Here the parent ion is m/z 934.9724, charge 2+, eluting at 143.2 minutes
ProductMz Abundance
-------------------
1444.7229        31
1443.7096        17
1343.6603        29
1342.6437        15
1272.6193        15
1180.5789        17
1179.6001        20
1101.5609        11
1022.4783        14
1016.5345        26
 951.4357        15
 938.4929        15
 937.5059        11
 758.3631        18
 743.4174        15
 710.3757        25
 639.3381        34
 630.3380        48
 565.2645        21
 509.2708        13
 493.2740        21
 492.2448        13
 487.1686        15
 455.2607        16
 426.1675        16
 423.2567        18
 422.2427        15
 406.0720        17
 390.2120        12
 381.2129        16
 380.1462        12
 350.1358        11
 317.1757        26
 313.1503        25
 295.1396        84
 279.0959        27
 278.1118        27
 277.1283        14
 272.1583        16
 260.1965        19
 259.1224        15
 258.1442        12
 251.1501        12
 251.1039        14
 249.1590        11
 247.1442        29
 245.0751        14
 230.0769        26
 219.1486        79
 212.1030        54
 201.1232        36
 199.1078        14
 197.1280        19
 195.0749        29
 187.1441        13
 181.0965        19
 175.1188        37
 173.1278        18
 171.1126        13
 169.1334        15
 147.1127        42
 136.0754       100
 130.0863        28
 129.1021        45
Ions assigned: y1-H2O+ (129.10); y1-NH3+ (130.09); imm(Y) (136.08); y1+ (147.11); b2-NH3+ (195.07); b2+ (212.10); y2-NH3+ (258.14); b3-H2O+ (295.14); b3+ (313.15); y3+ (422.24); y4+ (493.27); b5-H2O+ (509.27); y5+ (630.34); y6+ (743.42); y8+ (1016.53); y9+ (1179.60); y11+ (1443.71)
Plausible peptides:
1. NPTITYYC[+57.0215]LLHAFQK [very strong, 99%]
Precursor mass error: +0.6 ppm; Matched intensity: 39%; Cleavages seen: 10 of 14; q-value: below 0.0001; Protein match: Vta1 domain-containing protein (G4VTT5); Taxon: Schistosoma mansoni; Measured neutral mass: 1867.930 Da; Stretches of unproven order: N1-P2, T5-Y6, C8-L9, F13-Q14

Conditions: Taxon: Schistosoma mansoni. Sample conditions: material: male head; time: adult, 45 days after mouse infection; sex: male. Proteins were cut into peptides with trypsin.